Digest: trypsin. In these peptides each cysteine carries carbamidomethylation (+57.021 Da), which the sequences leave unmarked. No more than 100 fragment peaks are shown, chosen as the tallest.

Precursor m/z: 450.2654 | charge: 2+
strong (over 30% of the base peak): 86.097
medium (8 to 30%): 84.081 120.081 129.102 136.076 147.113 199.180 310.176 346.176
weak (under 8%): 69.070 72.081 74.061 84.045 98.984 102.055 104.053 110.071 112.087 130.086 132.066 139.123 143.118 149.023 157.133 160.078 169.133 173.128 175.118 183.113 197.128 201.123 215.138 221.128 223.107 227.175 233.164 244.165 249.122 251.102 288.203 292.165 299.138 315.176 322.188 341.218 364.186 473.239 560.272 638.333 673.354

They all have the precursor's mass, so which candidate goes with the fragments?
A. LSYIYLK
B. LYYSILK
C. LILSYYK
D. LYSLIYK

C
b and y ions matched to peaks: 3 for A, 1 for B, 6 for C and 3 for D.

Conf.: 98%
Peak labels: 84.081 is imm K-NH3; 86.097 is imm L/I; 129.102 is y1-H2O+; 130.086 is y1-NH3+; 136.076 is imm Y; 147.113 is y1+; 173.128 is int LS-CO; 183.113 is int LS-H2O; 199.180 is a2+; 201.123 is int LS; 223.107 is int SY-CO; 227.175 is b2+; 251.102 is int SY; 292.165 is y2-H2O+; 310.176 is y2+; 346.176 is int LSY-H2O; 364.186 is int LSY; 473.239 is y3+; 560.272 is y4+; 673.354 is y5+